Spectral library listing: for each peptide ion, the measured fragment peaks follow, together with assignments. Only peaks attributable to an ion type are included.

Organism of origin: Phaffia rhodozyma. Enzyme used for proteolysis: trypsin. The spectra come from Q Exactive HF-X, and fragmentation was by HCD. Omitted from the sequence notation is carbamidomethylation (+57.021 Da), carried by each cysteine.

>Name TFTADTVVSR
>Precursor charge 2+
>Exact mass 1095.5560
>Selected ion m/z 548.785
             peak_mz relative abundance %                label
--------------------------------------------------------------
             120.081                15.65                Imm-F
             145.097                 4.33       internal TA-CO
             155.081                 2.03      internal TA-H2O
             173.092                 4.24          internal TA
             175.119                 9.91                   y1
             201.123                 1.43          internal TV
             221.128               100.00                   a2
             231.113                 1.57               b2-H2O
             245.125                 1.66               y2-NH3
             249.123                24.91                   b2
             262.151                 3.64                   y2
             270.107                 1.70     internal TAD-H2O
             288.119                 2.34         internal TAD
             332.160                 5.68               b3-H2O
             344.193                 1.67               y3-NH3
             350.170                 4.42                   b3
             361.219                 7.55                   y3
             403.198                 2.26               b4-H2O
             415.720                 4.43             y8-H2O++
             460.287                 5.98                   y4
             489.257                 4.43             y9-H2O++
             539.780                 3.69      precursor-H2O++
             561.335                23.94                   y5
             658.351                 1.35               y6-H2O
             676.362                27.03                   y6
             729.386                 1.44               y7-H2O
             747.399                27.03                   y7
             830.438                 4.57               y8-H2O
             848.446                73.93                   y8
             995.515                 1.57                   y9
//
Confidence: almost certain

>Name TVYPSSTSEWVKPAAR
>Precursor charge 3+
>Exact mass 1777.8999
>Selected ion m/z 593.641
             peak_mz relative abundance %                label
--------------------------------------------------------------
             136.076                53.71                Imm-Y
             173.128               100.00                   a2
             175.119                 9.13                   y1
             201.123                55.01                   b2
             414.246                43.04                   y4
             472.580                26.78               y13+++
             542.341                23.10                   y5
             616.325                16.83                y11++
             641.409                16.94                   y6
             659.841                32.46                y12++
             699.363                 8.40            y13-H2O++
             708.367                64.17                y13++
             789.898                24.52                y14++
             827.487                15.69                   y7
             956.530                 7.25                   y8
            1043.562                 9.20                   y9
            1318.675                 8.62                  y12
//
Confidence: almost certain

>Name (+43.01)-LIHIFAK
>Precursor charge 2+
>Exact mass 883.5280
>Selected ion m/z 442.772
             peak_mz relative abundance %                label
--------------------------------------------------------------
             110.071                49.17                Imm-H
             120.081                15.96                Imm-F
             129.102               100.00                   a1
             130.086                29.98               y1-NH3
             147.113                33.93                   y1
             157.097                50.70                   b1
             200.139                 8.57               y2-H2O
             201.123                17.40               y2-NH3
             218.150                21.32                   y2
             308.184                74.83                 y5++
             364.234                25.52         internal IHI
             364.726                23.02                 y6++
             365.217                49.57                   y3
             398.218                10.75         internal HIF
             407.240                26.93                   b3
             434.256                10.04      precursor-NH3++
             469.256                18.40        internal HIFA
             478.303                39.00                   y4
             511.302                 6.70        internal IHIF
             520.324                20.38                   b4
             615.361                87.26                   y5
             667.388                 9.93                   b5
             728.445                21.61                   y6
//
Confidence: highly likely

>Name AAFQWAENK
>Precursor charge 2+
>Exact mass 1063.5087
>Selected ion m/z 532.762
             peak_mz relative abundance %                label
--------------------------------------------------------------
             115.087                19.10                   a2
             120.081               100.00                Imm-F
             129.102                47.00               y1-H2O
             130.086                12.05               y1-NH3
             143.082                17.41                   b2
             147.113                15.11                   y1
             159.092                 9.98                Imm-W
             261.155                23.77                   y2
             372.186                 7.23               y3-H2O
             390.197                 8.06                   y3
             461.235                21.85                   y4
             647.314                54.15                   y5
             758.345                23.96               y6-NH3
             775.373                11.18                   y6
             922.440                11.52                   y7
//
Confidence: almost certain